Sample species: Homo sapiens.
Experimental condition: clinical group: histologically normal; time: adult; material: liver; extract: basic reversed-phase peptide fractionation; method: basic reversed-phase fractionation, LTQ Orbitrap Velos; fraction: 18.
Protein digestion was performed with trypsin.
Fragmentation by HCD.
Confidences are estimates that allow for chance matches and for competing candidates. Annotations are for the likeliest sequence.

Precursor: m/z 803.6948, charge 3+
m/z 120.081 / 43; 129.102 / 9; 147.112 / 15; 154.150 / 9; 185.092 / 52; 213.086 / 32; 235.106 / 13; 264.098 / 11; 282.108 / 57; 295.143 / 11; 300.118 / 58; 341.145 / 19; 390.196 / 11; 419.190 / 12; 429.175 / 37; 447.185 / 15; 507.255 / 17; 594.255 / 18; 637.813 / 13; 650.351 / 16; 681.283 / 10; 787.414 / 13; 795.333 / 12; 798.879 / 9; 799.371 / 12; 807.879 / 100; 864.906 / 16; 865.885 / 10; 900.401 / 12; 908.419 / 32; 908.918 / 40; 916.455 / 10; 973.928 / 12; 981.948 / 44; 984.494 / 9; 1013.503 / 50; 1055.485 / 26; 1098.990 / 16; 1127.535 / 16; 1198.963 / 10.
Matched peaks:
147.112	y1 +K
390.196	y3 +NE
650.351	y5 +FL
787.414	y6 +H
916.455	y7 +Q(deam)
1013.503	y8 +P
507.255	y8(2+)
1127.535	y9 +N
637.813	y10(2+) +F
807.879	y13(2+) +PQD
864.906	y14(2+) +N
908.419	y15(2+) +S
981.948	y16(2+) +F
1055.485	y17(2+) +F
1098.990	y18(2+) +S
213.086	b2 +DP
300.118	b3 +S
447.185	b4 +F
594.255	b5 +F
681.283	b6 +S
795.333	b7 +N
129.102	y1-H2O
798.879	y13-H2O(2+)
799.371	y13-NH3(2+)
282.108	b3-H2O
429.175	b4-H2O
185.092	a2
419.190	a4
235.106	internal SF
295.143	internal FF
341.145	internal PQD
120.081	imm F
908.918	y15(2+) 13C
Proposed sequence: DPSFFSNPQDFNPQ(deam)HFLNEK (confident)
Mods: deamidation on Q14 | Formula: C110H149N27O35 | Monoisotopic mass: 2408.0709 Da | From protein: Cytochrome P450 2A6 (CYP2A6, P11509) | Residues: 401-420 | Organism: Homo sapiens | Order not shown by the fragments: D1-P2, P8-D10, F16-L17, N18-E19